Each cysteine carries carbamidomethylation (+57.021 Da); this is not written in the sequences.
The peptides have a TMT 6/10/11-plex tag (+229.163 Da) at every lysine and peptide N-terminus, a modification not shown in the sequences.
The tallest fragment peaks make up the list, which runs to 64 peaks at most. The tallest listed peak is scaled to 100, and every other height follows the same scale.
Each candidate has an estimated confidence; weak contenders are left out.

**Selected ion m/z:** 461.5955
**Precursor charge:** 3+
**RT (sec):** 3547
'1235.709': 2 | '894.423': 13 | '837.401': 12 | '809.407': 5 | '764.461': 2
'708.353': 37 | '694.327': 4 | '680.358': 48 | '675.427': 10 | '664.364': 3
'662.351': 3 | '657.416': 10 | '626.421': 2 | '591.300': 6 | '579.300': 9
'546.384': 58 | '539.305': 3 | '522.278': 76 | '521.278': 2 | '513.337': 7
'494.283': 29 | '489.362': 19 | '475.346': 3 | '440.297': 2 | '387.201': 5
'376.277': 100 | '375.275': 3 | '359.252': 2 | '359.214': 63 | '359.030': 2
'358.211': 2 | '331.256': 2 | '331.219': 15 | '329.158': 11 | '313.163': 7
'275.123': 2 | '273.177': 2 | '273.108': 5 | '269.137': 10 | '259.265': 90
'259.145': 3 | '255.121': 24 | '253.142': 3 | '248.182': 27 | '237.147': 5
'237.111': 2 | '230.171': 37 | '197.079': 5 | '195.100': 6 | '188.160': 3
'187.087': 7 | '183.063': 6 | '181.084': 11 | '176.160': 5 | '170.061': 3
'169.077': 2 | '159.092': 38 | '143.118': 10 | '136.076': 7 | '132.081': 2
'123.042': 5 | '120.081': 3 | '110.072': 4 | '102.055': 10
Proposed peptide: EYWEGLK
Confidence: 0.99
Chemical formula: C60[13C]8H101N11[15N]2O17; Theoretical neutral mass: 1381.7647 Da; Precursor mass error: -0.1 ppm; Cleavages seen: 6 of 6; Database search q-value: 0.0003; From protein: Foldase protein PrsA (prsA, P24327); Organism: Bacillus subtilis; Residues whose order the peaks leave open: none
Assignments: 376.28 [y1+]; 522.28 [b2+]; 359.21 [b1+]; 546.38 [y3+]; 680.36 [a3+]; 159.09 [immonium W]; 230.17 [whole tag]; 708.35 [b3+]; 494.28 [a2+]; 489.36 [y2+]; 331.22 [a1+]; 894.42 [b5+]; 837.40 [b4+]; 102.06 [immonium E]; 657.42 [y4-H2O+]; 675.43 [y4+]; 136.08 [immonium Y]; 809.41 [a4+]; 359.25 [y1-NH3+]

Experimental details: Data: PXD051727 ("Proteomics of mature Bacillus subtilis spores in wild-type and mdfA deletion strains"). Sample: Bacillus subtilis PY79. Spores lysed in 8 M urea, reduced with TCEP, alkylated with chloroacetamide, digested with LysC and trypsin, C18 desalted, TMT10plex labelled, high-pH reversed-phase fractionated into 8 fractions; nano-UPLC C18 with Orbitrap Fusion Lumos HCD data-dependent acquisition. Recorded for this sample: strain: PY79; material: mature spores; extract: high pH reversed-phase peptide fraction; fraction: 4. For digestion, trypsin was used.